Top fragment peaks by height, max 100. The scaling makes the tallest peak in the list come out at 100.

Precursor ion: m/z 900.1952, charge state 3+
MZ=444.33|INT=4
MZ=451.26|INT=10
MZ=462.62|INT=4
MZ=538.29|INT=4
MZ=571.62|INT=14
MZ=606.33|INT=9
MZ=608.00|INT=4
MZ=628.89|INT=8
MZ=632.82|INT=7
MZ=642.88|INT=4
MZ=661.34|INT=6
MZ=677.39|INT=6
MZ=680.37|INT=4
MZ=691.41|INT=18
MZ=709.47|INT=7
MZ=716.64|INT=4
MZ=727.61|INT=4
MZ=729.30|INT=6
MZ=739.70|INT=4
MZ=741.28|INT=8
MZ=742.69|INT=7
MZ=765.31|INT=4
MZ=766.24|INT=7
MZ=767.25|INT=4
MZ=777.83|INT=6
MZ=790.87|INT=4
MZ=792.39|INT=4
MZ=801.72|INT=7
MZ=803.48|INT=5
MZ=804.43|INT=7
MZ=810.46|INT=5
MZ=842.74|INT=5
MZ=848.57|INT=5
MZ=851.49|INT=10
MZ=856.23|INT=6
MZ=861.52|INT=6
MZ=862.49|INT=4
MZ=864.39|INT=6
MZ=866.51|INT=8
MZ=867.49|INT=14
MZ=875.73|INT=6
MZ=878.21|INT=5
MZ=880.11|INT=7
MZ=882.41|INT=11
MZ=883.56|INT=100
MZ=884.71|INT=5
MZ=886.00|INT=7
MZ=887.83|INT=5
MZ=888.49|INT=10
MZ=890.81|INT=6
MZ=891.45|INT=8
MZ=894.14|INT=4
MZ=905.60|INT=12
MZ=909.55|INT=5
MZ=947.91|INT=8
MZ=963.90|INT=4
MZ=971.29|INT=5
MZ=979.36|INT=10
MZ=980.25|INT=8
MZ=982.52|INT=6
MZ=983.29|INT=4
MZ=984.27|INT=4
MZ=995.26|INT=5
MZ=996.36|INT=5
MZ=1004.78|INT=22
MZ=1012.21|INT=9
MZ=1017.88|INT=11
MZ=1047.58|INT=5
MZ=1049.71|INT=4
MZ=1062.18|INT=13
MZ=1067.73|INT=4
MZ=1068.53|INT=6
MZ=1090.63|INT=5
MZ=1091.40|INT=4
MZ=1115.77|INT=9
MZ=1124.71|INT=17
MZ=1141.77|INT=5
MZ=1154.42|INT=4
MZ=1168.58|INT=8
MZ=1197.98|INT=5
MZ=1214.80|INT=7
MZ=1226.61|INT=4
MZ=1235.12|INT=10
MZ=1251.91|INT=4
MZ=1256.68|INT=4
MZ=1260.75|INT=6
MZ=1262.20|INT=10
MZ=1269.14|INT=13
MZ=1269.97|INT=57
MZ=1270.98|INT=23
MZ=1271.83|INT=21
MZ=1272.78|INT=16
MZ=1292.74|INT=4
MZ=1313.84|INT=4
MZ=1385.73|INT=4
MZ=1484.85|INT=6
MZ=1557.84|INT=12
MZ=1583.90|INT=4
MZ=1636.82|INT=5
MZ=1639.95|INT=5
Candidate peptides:
1. (+304.21)-SAIDLTPIVVEDK(+304.21)EEK(+304.21) - 99%
Theoretical neutral mass: 2697.5622 Da
Mass error: +0.6 ppm
Intensity explained: 24%
Backbone bonds with an ion: 12 of 15
Taxon: Homo sapiens
Observed mass: 2697.564 Da
Residues whose order the peaks leave open: A2-I3, P7-I8
Peaks accounted for: 451.26 is y1+, 709.47 is y3+, 1141.77 is y4+, 571.62 is y4++, 1256.68 is y5+, 628.89 is y5++, 1385.73 is y6+, 1484.85 is y7+, 1583.90 is y8+, 947.91 is y11++, 1004.78 is y12++, 1062.18 is y13++, 1154.42 is y15++, 691.41 is b4+, 804.43 is b5+, 905.60 is b6+, 1115.77 is b8+, 1214.80 is b9+, 1313.84 is b10+, 1557.84 is b12+, 888.49 is y10-H2O++ or b6-NH3+, 1124.71 is b15++ or y4-NH3+

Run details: The sample analysed here came from Homo sapiens. Streptavidin pull-down of biotinylated proteins, on-bead LysC/trypsin digestion, TMTpro 16-plex labelling, high-pH reversed-phase fractionation into 5 fractions; nanoLC C18 on Orbitrap Fusion Lumos, SPS-MS3 reporter quantitation. Experimental condition: strain: neuroblastoma cell line expressing inducible ALK-BirA*; material: cells; extract: streptavidin pull-down of biotinylated proteins. Proteins were proteolysed with trypsin. Fragmentation by CID; spectra measured on Orbitrap Fusion Lumos. Fragment m/z values are accurate only to about 0.5.